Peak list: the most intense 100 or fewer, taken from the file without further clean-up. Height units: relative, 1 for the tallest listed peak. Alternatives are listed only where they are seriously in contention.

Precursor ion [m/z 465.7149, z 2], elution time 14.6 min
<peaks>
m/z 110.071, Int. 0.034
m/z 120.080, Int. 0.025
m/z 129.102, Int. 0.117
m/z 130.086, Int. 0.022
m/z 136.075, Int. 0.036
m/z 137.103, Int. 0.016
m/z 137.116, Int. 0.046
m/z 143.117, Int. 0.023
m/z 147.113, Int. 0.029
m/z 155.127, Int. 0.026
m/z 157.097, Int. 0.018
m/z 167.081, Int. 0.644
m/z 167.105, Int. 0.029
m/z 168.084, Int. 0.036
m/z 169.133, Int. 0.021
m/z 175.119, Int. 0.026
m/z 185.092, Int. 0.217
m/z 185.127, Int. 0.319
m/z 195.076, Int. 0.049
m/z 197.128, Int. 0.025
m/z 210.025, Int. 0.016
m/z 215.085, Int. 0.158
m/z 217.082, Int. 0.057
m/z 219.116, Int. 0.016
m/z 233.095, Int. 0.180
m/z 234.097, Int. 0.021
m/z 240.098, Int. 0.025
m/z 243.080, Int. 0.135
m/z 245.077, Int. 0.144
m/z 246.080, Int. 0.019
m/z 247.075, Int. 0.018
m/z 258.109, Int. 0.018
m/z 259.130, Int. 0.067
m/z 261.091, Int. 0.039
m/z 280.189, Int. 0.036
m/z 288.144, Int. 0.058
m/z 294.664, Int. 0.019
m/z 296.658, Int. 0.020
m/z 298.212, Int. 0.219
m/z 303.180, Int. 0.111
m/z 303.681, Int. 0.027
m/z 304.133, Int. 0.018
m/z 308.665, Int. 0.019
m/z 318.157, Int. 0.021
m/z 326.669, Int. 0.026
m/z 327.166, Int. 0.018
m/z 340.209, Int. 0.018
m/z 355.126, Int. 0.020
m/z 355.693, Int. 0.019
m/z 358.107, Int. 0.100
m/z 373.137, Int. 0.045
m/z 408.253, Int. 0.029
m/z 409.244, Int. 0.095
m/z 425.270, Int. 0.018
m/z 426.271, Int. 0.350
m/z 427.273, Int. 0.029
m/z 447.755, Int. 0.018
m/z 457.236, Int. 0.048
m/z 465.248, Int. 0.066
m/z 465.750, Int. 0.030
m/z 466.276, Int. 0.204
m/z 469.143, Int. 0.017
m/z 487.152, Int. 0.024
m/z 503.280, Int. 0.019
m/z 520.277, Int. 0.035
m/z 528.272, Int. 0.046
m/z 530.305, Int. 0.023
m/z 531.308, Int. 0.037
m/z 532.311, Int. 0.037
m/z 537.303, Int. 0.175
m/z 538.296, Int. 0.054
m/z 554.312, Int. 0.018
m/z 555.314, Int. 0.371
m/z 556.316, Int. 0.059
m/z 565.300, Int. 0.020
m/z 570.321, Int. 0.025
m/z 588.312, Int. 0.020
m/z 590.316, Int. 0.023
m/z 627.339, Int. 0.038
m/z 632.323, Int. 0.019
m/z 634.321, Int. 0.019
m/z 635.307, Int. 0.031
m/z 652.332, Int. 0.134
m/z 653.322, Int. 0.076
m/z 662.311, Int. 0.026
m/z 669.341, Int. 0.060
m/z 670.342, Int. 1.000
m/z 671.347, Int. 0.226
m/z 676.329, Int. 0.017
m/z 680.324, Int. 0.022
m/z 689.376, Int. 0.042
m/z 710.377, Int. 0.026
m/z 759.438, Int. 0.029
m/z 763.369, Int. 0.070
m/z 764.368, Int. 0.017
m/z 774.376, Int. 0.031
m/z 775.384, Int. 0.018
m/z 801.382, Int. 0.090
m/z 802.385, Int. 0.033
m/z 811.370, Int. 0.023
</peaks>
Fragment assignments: y1 +R[+10.0083] = 185.13, y2 +I = 298.21, y3 +Q = 426.27, y4 +E = 555.31, y5 +D = 670.34, y6 +M = 801.38, b2 +EM = 261.09, y3-17 = 409.24, y4-18 = 537.30, y5-18 = 652.33, y5-18(2+) = 326.67, b2-18 = 243.08, b3-18 = 358.11, b4-18 = 487.15, a2 = 233.10, internal DE-28 = 217.08, internal EQ-18 = 240.10, internal DE = 245.08, internal MD = 247.08, internal EQ = 258.11, internal DEQ-18 = 355.13, internal DEQ = 373.14, a2 13C = 234.10, internal DE 13C = 246.08, y3 13C = 427.27, y4 13C = 556.32, y5 13C = 671.35, y6 13C = 802.39
Match: EMDEQIR[+10.0083] (confidence 99%)
Elemental formula: C30[13C]6H61N7[15N]4O15S | Monoisotopic mass: 929.4152 Da | Mass error: +0.1 ppm | Intensity explained: 54% | Bonds covered: 6 of 6 | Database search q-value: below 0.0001 | Residues whose order the peaks leave open: none

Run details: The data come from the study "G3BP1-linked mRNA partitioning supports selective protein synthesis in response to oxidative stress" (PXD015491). Origin (species): Homo sapiens. The study asks how the stress granule nucleator G3BP1 partitions mRNAs and proteins under arsenite-induced oxidative stress in prostate cancer PC-3 cells. For proteomics, APEX proximity labelling compared heavy SILAC cells expressing APEX-G3BP1 with light SILAC cells expressing empty APEX vector, with or without arsenite. Biotinylated proteins were pulled down with streptavidin and the light and heavy samples were mixed per run. Conditions of this sample: strain: PC-3; material: cells; extract: streptavidin pull-down of APEX-biotinylated proteins; silac mix: light empty-vector APEX control and heavy APEX-G3BP1. Enzymatic digestion was performed using trypsin. The instrument was Orbitrap Fusion Lumos, and the fragmentation method was HCD.